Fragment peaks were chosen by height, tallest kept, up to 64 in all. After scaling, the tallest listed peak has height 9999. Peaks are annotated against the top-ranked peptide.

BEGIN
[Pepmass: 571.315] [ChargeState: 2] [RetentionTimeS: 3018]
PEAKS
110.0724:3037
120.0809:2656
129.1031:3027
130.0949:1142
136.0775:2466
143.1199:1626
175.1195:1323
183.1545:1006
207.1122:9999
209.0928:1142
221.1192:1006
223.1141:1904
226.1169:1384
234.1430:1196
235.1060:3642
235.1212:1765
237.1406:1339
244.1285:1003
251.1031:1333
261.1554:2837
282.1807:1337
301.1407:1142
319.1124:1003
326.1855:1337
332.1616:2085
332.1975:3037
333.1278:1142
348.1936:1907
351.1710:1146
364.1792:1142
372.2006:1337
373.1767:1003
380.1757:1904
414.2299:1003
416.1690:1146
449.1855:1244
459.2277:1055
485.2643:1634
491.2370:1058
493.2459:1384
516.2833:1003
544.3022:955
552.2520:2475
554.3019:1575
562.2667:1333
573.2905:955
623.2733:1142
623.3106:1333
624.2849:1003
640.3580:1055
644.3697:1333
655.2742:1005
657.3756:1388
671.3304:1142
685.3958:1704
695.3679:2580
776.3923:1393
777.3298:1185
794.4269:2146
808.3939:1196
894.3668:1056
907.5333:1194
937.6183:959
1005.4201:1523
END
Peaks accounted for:
m/z 261.1554: y2+ +NK
m/z 332.1975: y3+ +A
m/z 695.3679: y6+ +SYI
m/z 794.4269: y7+ +V
m/z 907.5333: y8+ +L
m/z 235.1060: b2+ +SF
m/z 348.1936: b3+ +L
m/z 129.1031: y1-H2O+
m/z 244.1285: y2-NH3+
m/z 516.2833: b5-H2O+
m/z 207.1122: a2+
m/z 120.0809: F immonium
m/z 136.0775: Y immonium
Peptide: SFLVSYIANK
Confidence: 0.99
Monoisotopic mass: 1140.6179 Da | Share of listed intensity explained: 36% | Cleavages seen: 5 of 9 | Protein's organism: Mus musculus | Observed mass: 1140.615 Da | Order not fixed by the main ion series: S1-F2, S5-I7, N9-K10

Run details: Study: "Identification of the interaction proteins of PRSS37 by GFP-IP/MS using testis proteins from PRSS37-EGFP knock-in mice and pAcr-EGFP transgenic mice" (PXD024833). Taxon: Mus musculus. Experimental condition: material: testis; genotype: PRSS37-EGFP knock-in heterozygous; extract: anti-GFP immunoprecipitation. Protein digestion was performed with trypsin. Instrument | TripleTOF 5600.